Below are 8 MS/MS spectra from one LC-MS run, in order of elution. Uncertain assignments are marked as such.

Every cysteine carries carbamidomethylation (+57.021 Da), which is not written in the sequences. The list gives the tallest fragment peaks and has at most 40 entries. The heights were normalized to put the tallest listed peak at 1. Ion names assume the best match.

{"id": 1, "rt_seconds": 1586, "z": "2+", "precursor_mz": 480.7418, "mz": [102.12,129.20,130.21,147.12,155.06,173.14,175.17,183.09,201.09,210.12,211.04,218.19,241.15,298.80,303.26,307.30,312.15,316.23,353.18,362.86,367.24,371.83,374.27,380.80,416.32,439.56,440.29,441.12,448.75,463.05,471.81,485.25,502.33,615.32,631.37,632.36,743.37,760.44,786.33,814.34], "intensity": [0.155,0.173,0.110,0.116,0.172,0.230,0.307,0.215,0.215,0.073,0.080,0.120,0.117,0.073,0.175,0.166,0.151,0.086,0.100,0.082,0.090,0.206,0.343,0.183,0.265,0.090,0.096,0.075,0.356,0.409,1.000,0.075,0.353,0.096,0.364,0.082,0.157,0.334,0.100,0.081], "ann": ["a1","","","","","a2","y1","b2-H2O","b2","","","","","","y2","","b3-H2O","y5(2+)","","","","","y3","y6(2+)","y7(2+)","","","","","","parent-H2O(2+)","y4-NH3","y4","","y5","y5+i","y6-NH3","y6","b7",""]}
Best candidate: EAEEQAKR [very high]
Calculated mass: 959.4672 Da; Order not fixed by the main ion series: none

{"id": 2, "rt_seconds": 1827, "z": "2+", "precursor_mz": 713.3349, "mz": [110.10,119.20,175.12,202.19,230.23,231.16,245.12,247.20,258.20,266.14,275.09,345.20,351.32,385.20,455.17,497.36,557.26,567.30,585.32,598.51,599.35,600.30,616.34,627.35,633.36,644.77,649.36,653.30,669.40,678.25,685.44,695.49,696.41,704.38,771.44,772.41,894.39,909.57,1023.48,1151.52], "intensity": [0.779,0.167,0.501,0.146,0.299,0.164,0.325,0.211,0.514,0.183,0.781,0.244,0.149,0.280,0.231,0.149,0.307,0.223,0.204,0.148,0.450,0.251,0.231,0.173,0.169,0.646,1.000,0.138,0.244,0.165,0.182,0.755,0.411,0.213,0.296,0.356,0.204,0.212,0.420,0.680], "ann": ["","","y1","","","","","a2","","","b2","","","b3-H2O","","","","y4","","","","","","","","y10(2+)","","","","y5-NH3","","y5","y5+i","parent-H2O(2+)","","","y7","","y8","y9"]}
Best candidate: HHQEQAQYTQR [very high]
Calculated mass: 1424.6545 Da; Order not fixed by the main ion series: Q5-A6, Y8-Q10

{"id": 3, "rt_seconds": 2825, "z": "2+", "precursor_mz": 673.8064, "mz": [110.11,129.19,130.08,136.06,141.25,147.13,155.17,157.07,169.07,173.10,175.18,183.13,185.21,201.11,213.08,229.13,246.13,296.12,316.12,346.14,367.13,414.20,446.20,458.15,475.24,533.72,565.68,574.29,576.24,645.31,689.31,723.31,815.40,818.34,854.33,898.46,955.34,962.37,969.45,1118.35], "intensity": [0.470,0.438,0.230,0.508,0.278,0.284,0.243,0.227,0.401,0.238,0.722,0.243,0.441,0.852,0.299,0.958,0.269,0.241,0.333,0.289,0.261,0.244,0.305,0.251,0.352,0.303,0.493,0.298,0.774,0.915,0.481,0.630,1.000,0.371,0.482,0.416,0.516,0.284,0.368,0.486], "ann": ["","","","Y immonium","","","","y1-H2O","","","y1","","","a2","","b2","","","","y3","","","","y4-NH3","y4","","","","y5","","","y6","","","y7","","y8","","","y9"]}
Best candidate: VEYTMFTEGNR [very high]
Calculated mass: 1345.5973 Da; Order not fixed by the main ion series: V1-E2, G9-N10

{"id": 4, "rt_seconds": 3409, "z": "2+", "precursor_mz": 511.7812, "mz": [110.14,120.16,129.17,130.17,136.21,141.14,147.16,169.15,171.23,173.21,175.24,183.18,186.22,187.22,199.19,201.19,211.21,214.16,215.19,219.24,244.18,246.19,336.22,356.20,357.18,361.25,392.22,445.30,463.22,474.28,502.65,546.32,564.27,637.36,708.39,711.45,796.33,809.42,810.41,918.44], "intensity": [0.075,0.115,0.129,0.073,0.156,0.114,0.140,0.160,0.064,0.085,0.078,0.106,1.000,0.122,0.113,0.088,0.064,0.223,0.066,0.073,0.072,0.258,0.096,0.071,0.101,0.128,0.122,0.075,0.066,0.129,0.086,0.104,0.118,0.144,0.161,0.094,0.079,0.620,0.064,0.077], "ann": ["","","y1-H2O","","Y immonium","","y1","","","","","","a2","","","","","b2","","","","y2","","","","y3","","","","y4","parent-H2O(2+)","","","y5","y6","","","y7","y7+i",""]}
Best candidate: NVTAYLDVK [very high]
Calculated mass: 1021.5444 Da; Order not fixed by the main ion series: N1-V2

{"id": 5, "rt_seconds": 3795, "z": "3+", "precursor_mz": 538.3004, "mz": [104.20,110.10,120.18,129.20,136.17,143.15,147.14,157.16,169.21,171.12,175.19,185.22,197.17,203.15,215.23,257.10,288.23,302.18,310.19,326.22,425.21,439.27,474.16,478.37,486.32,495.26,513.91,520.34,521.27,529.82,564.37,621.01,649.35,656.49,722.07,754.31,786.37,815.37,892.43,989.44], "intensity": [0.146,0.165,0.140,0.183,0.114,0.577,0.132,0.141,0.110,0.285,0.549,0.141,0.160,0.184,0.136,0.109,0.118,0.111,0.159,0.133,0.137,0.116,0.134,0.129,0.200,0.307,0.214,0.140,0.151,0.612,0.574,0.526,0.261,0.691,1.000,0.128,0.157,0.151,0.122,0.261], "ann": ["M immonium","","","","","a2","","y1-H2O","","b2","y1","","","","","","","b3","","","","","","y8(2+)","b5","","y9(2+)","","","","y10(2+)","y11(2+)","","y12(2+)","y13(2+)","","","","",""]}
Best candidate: AVMALTALAPDRIDR [very high]
Calculated mass: 1611.8767 Da; Order not fixed by the main ion series: A1-V2, L8-D14

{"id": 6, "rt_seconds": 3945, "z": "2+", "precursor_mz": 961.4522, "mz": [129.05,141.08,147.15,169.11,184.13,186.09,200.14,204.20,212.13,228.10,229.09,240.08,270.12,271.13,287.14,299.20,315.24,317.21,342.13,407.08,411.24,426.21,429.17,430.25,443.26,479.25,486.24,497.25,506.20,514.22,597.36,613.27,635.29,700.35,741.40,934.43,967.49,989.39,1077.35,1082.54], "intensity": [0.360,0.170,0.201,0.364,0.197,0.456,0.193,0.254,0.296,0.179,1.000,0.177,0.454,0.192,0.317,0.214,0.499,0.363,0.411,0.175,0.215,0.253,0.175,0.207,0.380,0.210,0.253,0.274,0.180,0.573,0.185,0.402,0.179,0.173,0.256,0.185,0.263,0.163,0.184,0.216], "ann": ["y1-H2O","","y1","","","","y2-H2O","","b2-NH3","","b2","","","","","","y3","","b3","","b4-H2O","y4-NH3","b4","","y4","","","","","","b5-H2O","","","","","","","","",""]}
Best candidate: NNISWMVCDMVEKPAK [high]
Calculated mass: 1920.8896 Da; Order not fixed by the main ion series: W5-E12, P14-A15

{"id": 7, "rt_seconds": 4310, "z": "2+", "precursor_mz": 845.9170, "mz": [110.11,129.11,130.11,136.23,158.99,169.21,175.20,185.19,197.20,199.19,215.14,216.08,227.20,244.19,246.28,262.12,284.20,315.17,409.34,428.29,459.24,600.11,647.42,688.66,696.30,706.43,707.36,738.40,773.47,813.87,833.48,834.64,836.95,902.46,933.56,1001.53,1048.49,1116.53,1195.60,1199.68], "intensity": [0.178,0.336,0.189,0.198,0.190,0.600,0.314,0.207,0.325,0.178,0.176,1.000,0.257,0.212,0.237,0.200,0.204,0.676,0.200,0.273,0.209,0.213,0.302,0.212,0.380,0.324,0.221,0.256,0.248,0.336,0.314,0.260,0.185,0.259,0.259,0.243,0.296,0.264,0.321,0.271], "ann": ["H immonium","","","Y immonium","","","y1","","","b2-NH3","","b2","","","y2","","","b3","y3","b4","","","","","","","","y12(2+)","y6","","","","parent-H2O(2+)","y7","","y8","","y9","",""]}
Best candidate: SQVIM[+15.9949]DVENHLYAR [moderate] / SQVIM[+15.9949]DVENHIYAR [very low]
These differ only by I and L, which have the same mass.

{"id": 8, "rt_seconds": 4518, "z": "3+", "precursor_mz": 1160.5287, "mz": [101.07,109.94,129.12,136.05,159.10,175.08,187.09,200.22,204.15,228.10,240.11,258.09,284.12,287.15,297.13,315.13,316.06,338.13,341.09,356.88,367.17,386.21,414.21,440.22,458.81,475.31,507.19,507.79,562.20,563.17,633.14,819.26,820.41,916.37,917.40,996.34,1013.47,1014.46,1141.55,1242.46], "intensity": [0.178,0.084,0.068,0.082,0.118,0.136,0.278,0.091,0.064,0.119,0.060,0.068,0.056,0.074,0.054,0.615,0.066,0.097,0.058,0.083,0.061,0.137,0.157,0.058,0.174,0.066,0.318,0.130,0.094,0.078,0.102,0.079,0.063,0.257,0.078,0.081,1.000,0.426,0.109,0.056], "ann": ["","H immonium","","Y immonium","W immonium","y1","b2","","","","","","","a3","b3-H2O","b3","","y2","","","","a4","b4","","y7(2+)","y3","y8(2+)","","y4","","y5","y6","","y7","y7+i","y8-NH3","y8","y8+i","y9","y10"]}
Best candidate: GEQVADDSGYDLGHGAGFYLNATQPPWASHYR [high]
Calculated mass: 3478.5603 Da; Order not fixed by the main ion series: G1-E2, A5-A22

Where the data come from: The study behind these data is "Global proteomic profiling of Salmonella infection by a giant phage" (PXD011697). The sample material stems from Salmonella phage SPN3US. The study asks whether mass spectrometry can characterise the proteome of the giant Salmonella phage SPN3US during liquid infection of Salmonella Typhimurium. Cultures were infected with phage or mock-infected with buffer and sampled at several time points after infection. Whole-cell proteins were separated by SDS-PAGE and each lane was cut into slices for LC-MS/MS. Protease: trypsin. Instrument: Orbitrap Fusion Lumos. Fragments were measured at unit resolution, so match them within 0.5 m/z.